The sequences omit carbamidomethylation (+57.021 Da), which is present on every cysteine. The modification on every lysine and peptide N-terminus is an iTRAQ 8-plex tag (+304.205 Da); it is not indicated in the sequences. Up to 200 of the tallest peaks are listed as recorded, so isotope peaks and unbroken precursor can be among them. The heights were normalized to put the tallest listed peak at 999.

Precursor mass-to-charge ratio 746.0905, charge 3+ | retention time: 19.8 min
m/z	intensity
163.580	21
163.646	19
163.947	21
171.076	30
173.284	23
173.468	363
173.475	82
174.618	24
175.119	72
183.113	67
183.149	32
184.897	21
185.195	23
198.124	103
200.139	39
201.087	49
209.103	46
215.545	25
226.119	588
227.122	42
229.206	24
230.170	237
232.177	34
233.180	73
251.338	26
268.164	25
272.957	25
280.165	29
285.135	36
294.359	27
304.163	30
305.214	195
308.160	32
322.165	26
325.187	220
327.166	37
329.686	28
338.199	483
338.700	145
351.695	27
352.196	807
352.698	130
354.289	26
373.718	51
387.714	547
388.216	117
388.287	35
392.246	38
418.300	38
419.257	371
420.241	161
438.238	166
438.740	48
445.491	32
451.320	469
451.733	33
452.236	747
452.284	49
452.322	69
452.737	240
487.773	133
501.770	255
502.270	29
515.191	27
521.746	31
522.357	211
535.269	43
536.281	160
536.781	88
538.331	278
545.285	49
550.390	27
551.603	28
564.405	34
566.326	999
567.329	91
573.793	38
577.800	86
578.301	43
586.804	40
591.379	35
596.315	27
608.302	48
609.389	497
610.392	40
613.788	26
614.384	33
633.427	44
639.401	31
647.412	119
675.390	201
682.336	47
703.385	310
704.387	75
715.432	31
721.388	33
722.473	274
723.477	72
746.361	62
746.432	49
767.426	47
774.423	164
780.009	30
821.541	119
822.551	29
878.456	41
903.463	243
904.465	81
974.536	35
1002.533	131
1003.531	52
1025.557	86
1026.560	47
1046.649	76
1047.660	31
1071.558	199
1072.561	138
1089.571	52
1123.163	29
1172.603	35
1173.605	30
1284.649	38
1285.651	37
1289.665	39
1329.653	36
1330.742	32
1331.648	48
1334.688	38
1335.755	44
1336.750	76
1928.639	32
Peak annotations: 198.124 = internal PQ-CO, 201.087 = internal AE, 209.103 = internal HA, 226.119 = internal PQ, 227.122 = internal PQ iso1, 285.135 = internal FH, 305.214 = intact tag, 325.187 = internal PQV, 327.166 = internal TPQ, 352.196 = b3++, 352.698 = b3++ iso1, 387.714 = b4++, 388.216 = b4++ iso1, 419.257 = b1, 451.320 = y1, 452.236 = b5++, 452.737 = b5++ iso1, 501.770 = b6++, 502.270 = b6++ iso1, 522.357 = y2, 536.281 = b7-H2O++, 536.781 = b7-H2O++ iso1, 538.331 = a2, 545.285 = b7++, 566.326 = b2, 567.329 = b2 iso1, 586.804 = b8-H2O++, 591.379 = y3-H2O, 609.389 = y3, 610.392 = y3 iso1, 675.390 = a3, 703.385 = b3, 704.387 = b3 iso1, 722.473 = y4, 723.477 = y4 iso1, 746.432 = a4, 774.423 = b4, 821.541 = y5, 822.551 = y5 iso1, 903.463 = b5, 904.465 = b5 iso1, 974.536 = a6, 1002.533 = b6, 1003.531 = b6 iso1, 1046.649 = y7, 1047.660 = y7 iso1, 1071.558 = b7-H2O, 1072.561 = b7-H2O iso1, 1089.571 = b7, 1172.603 = b8-H2O, 1173.605 = b8-H2O iso1
Best candidate: NFHAEVSTPQVLSAK
How sure: very high
Next best: none
Modifications: only the fixed ones | Molecular formula: C86[13C]14H162N26[15N]2O29 | Monoisotopic mass: 2235.2473 Da | Error: +1.1 ppm | Explained intensity: 68% | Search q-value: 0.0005 | From protein: Homocitrate synthase, cytosolic isozyme (LYS20, P48570) | Location: 389-403 | Order not shown by the fragments: P9-Q10

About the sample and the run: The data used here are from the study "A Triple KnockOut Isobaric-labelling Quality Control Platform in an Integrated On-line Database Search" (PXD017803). The sample material stems from Saccharomyces cerevisiae. Protease: trypsin. Spectra were acquired by HCD fragmentation.